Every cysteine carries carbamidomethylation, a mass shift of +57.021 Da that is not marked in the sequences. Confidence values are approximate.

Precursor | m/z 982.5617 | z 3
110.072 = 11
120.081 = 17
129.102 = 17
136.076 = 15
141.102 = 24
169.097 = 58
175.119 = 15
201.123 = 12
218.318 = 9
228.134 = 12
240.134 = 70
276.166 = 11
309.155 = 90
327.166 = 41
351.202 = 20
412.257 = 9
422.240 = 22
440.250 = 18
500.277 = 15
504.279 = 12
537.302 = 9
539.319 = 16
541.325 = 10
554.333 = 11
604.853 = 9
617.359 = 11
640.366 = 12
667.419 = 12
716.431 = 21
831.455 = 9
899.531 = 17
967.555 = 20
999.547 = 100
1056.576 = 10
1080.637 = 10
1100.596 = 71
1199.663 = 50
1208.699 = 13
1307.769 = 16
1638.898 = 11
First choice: VGGINLLTAGALAGVPAASLVTPADVIK[Succinyl]TR, almost certain
Elemental formula: C131H225N35O41
Theoretical neutral mass: 2944.6597 Da
Explained intensity: 73%
Bond coverage: 15 of 29
Species: Mus musculus
Observed mass: 2944.663 Da
Order not fixed by the main ion series: V1-L6, T8-A11, A13-G14, P16-L20, P23-A24
Labelled peaks:
110.072 = 11 (n/a)
120.081 = 17 (n/a)
129.102 = 17 (a2)
136.076 = 15 (n/a)
141.102 = 24 (internal PA-CO)
169.097 = 58 (internal PA)
175.119 = 15 (y1)
201.123 = 12 (internal SL)
218.318 = 9 (n/a)
228.134 = 12 (internal IN)
240.134 = 70 (internal PAA)
276.166 = 11 (y2)
309.155 = 90 (n/a)
327.166 = 41 (internal PAAS)
351.202 = 20 (n/a)
412.257 = 9 (n/a)
422.240 = 22 (n/a)
440.250 = 18 (internal PAASL)
500.277 = 15 (y8++)
504.279 = 12 (y3)
537.302 = 9 (b6-NH3)
539.319 = 16 (internal PAASLV)
541.325 = 10 (n/a)
554.333 = 11 (b6)
604.853 = 9 (n/a)
617.359 = 11 (y4)
640.366 = 12 (n/a)
667.419 = 12 (b7)
716.431 = 21 (y5)
831.455 = 9 (y6)
899.531 = 17 (n/a)
967.555 = 20 (b11)
999.547 = 100 (y8)
1056.576 = 10 (n/a)
1080.637 = 10 (b12)
1100.596 = 71 (y9)
1199.663 = 50 (y10)
1208.699 = 13 (b14)
1307.769 = 16 (b15)
1638.898 = 11 (y15)

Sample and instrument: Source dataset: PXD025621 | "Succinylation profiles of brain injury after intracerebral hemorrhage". Material from Mus musculus was analysed. Conditions of this sample: strain: C57BL/6; material: brain tissue; treatment: sham (saline injection); time: 3 days after surgery; extract: succinyllysine-enriched peptides. For digestion, trypsin was used. Peptides were fragmented with HCD and the spectra were recorded on Q Exactive HF.